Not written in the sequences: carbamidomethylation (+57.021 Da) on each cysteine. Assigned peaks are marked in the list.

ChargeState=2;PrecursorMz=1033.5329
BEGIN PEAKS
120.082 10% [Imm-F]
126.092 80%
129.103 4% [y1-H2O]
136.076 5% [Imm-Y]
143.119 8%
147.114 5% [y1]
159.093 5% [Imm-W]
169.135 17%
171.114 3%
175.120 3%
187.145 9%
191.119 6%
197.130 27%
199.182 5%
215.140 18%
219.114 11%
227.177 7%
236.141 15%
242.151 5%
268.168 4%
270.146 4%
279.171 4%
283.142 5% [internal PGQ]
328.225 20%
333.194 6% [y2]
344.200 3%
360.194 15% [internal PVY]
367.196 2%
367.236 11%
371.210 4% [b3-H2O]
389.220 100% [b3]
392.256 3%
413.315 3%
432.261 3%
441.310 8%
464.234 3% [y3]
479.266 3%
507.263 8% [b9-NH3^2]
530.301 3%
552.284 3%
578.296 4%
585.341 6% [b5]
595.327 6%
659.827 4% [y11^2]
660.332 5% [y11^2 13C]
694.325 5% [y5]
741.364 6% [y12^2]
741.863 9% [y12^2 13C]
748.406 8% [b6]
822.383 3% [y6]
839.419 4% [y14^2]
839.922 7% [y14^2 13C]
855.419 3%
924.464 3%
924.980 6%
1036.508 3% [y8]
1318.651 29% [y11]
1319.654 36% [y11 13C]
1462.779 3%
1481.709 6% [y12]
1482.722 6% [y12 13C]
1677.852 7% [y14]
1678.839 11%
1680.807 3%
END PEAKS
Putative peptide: [Acetyl]-FAKPVYPGQTLQTEMWK [65%]; else FAK[Acetyl]PVYPGQTLQTEMWK [35%]
Too few site-determining ions to place the modification firmly.
Protein match: Peroxisomal multifunctional enzyme type 2 (HSD17B4, P51659)
Organism: Homo sapiens
Precursor neutral mass: 2065.051 Da

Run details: Sample source (organism): Homo sapiens. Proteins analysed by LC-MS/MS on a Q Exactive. Digestion was done with trypsin. Peptide fragmentation: HCD.